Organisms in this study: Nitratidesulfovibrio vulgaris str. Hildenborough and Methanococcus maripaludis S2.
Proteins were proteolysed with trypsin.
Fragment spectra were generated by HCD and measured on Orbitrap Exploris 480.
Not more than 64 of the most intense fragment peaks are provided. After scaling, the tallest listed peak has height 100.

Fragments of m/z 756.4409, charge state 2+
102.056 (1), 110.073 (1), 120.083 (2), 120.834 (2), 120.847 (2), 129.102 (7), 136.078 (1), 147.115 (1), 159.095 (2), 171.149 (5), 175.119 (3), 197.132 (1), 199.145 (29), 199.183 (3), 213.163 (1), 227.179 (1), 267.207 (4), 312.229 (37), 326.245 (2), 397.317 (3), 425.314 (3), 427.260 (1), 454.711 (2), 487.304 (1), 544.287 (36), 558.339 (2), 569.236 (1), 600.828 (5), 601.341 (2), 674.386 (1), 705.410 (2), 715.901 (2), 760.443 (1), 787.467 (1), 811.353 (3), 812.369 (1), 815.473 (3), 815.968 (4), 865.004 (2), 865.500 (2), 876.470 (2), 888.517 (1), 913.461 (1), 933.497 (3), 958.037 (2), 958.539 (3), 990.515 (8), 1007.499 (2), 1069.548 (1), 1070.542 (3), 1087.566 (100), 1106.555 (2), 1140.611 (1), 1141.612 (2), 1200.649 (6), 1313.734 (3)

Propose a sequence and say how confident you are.
1) VVIIPGGGNFANVVR [99%]

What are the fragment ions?
y1 at 175.119; y4 at 487.304; y5 at 558.339; y6 at 705.410; y8 at 876.470; y9 at 933.497; y10 at 990.515; y11 at 1087.566; y11^2+ at 544.287; y12 at 1200.649; y12^2+ at 600.828; y13 at 1313.734; b2 at 199.145; b3 at 312.229; b4 at 425.314; y11-NH3 at 1070.542; a2 at 171.149; a4 at 397.317; internal-VII at 326.245; F immonium at 120.083
Probably mixed in: SQSHEIEPVVWVGKEGIEKTIEEIKR (4+, m/z 755.91): b5 at 569.236; y5 at 674.386; y6 at 787.467; y7 at 888.517; b10 at 1106.555